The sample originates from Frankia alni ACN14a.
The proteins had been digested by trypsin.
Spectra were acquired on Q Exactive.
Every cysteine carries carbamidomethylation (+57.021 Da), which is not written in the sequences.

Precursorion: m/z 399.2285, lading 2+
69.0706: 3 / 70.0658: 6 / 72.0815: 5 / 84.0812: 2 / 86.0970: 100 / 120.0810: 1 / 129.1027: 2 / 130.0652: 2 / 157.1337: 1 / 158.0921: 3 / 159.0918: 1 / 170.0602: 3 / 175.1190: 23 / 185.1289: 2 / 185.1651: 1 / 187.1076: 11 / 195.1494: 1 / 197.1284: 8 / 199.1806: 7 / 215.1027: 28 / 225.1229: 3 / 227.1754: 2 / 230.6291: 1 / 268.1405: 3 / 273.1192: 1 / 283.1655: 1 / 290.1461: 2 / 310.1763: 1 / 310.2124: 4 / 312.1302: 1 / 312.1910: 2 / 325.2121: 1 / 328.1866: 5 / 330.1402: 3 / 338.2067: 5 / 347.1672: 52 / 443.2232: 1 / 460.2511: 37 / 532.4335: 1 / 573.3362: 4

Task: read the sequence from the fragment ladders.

The neutral mass is 796.442 Da for the 2+ precursor at m/z 399.2285.

Reading from the C-terminal end, the y series starts at water plus a proton (19.018):
y1 175.1190: +156.1012 = R
y2 290.1461: +115.0271 = D
y3 347.1672: +57.0211 = G
y4 460.2511: +113.0839 = L/I
y5 573.3362: +113.0851 = L/I
The whole peptide (MH+) lies 224.11 above the last y ion, matching a gap that this step does not resolve

Starting from a proton (1.007), the b series reads from the N-terminus:
b ion 225.1229: +224.1156 = a gap that this step does not resolve
b ion 338.2067: +113.0838 = L/I

These steps get as far as [224.1156]LLGDR, leaving the gaps open. L is written for L/I.

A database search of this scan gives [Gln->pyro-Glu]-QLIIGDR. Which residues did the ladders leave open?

The gap of 224.1156 is [Gln->pyro-Glu]-QL, calculated 224.116.
Total: 796.444 Da calculated, 796.442 Da from the precursor.

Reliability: 99%
Fragment assignments:
86.0970 → imm(L/I)
347.1672 → y3
460.2511 → y4
175.1190 → y1
197.1284 → a2
199.1806 → LI-CO internal
338.2067 → b3
573.3362 → y5
310.2124 → a3
225.1229 → b2
158.0921 → y1-NH3
330.1402 → y3-NH3
227.1754 → LI internal
290.1461 → y2
443.2232 → y4-NH3
230.6291 → y4++
273.1192 → y2-NH3